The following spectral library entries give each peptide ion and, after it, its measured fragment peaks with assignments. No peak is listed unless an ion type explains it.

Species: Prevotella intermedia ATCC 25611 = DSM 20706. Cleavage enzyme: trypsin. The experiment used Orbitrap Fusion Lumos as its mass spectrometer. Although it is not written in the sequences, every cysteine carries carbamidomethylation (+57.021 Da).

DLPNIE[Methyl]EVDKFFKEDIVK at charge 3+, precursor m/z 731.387
(120.080, 7) <imm F>
(129.102, 18) <y1-H2O>
(130.086, 5) <y1-NH3>
(147.113, 18) <y1>
(184.108, 7) <int. PN-CO>
(200.139, 7) <int. NI-CO>
(201.123, 100) <a2>
(212.103, 58) <int. PN>
(228.134, 4) <int. NI>
(229.118, 14) <b2>
(246.181, 11) <y2>
(325.187, 24) <int. LPN>
(359.265, 8) <y3>
(468.246, 7) <int. PNIE[Methyl]>
(474.292, 6) <y4>
(577.334, 11) <y9^2>
(597.289, 8) <int. PNIE[Methyl]E>
(603.335, 6) <y5>
(634.849, 5) <y10^2>
(655.351, 47) <y16^3>
(684.381, 6) <y11^2>
(696.355, 6) <b6>
(748.903, 11) <y12^2>
(811.922, 7) <y13-NH3^2>
(820.432, 29) <y13^2>
(820.934, 35) <y13^2 isotope>
(859.933, 5) <b14^2>
(876.974, 23) <y14^2>
(877.476, 29) <y14^2 isotope>
(878.493, 19) <y7>
(925.481, 7) <y15-NH3^2>
(933.997, 30) <y15^2>
(973.999, 13) <b16^2>
(982.523, 47) <y16^2>
(1025.563, 12) <y8>
(1153.658, 8) <y9>
(1268.687, 8) <y10>
(1367.756, 6) <y11>
(1496.809, 5) <y12>
Match confidence: 90%